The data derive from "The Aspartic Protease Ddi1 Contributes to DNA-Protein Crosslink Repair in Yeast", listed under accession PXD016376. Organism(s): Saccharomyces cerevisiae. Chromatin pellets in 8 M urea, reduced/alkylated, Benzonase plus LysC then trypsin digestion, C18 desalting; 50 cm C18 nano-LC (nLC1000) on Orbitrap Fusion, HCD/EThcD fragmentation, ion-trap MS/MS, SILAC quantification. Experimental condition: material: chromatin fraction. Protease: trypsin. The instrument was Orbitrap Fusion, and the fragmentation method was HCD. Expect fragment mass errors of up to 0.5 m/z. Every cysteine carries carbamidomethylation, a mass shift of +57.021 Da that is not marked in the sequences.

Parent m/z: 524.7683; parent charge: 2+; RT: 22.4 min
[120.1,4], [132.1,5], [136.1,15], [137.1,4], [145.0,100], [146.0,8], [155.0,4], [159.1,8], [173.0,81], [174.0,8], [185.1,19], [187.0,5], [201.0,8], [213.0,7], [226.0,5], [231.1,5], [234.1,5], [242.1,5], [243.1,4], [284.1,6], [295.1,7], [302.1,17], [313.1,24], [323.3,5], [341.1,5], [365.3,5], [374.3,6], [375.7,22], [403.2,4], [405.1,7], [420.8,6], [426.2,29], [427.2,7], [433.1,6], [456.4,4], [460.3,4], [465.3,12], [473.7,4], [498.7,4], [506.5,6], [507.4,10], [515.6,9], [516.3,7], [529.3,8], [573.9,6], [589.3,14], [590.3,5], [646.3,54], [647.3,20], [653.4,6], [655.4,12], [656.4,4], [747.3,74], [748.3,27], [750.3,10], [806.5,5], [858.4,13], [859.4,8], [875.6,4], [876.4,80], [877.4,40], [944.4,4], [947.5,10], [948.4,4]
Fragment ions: 185.1 -> y1 +R[+10.0083], 313.1 -> y2 +Q, 426.2 -> y3 +I, 589.3 -> y4 +Y, 646.3 -> y5 +G, 747.3 -> y6 +T, 374.3 -> y6++, 876.4 -> y7 +E, 947.5 -> y8 +A, 173.0 -> b2 +TA, 302.1 -> b3 +E, 403.2 -> b4 +T, 858.4 -> y7-H2O, 465.3 -> y8-H2O++, 155.0 -> b2-H2O, 284.1 -> b3-H2O, 145.0 -> a2, 515.6 -> p-H2O++, 136.1 -> imm. Y, 427.2 -> y3 isotope, 590.3 -> y4 isotope, 647.3 -> y5 isotope, 748.3 -> y6 isotope, 877.4 -> y7 isotope, 948.4 -> y8 isotope
Best candidate: TAETGYIQR[+10.0083]
Conf.: 99%
Alternatives: -
Chemical formula: C38[13C]6H71N9[15N]4O16
Mass error: -0.4 ppm
Share of listed intensity explained: 73%
Bonds covered: 8 of 8
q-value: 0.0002
Protein: DNA-directed RNA polymerase II subunit RPB1 (RPO21, P04050)
Species: Saccharomyces cerevisiae
Precursor neutral mass: 1047.522 Da
Residues whose order the peaks leave open: none